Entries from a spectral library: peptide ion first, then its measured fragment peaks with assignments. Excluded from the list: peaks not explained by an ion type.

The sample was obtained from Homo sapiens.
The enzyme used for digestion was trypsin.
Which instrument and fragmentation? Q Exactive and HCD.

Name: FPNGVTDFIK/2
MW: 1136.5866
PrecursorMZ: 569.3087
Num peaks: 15
84.082 186 imm(K-NH3)
86.097 999 imm(L/I)
87.056 44 imm(N)
120.082 463 imm(F)
129.104 236 y1-H2O
130.087 130 y1-NH3
147.115 244 y1
217.136 114 a2
245.128 39 b2
487.260 70 y9-NH3^2
495.768 137 y9^2
623.344 85 y5
779.437 85 y7
893.485 139 y8
990.516 38 y9
ID confidence: fairly confident, 95%

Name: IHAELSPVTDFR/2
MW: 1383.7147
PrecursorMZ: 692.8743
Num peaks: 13
102.056 866 imm(E)
110.073 528 imm(H)
120.082 999 imm(F)
175.121 471 y1
223.158 193 a2
251.154 851 b2
322.192 865 b3
636.330 375 y11^2
734.390 265 y6
821.430 401 y7
934.523 213 y8
1063.561 351 b10
1134.597 961 y10
ID confidence: confident, 99%

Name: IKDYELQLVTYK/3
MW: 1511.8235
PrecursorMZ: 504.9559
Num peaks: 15
129.104 999 y1-H2O
130.087 338 y1-NH3
136.077 603 imm(Y)
147.115 681 y1
310.180 368 y2
367.216 155 y6-H2O^2
408.148 164 DYE internal
411.229 627 y3
510.298 560 y4
623.384 755 y5
636.336 108 y10^2
649.326 390 b5
734.417 299 y6-NH3
751.439 163 y6
890.470 97 b7
ID confidence: confident, 99%

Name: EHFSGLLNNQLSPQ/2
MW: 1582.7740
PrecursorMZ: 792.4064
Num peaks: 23
120.082 76 imm(F)
130.051 31 y1-NH3
147.078 184 y1
185.095 44 SP internal
227.106 51 y2-NH3
244.132 999 y2
267.110 45 b2
331.165 165 y3
414.179 35 b3
540.234 30 b5-H2O
643.327 29 a6
653.321 86 b6-H2O
671.321 78 b6
783.391 31 p-H2O^2
784.399 99 b7
898.452 37 b8
1012.491 40 b9
1123.521 34 b10-NH3
1140.571 69 b10
1236.604 29 b11-NH3
1253.649 67 b11
1322.663 78 b12-H2O
1340.663 95 b12
ID confidence: confident, 99%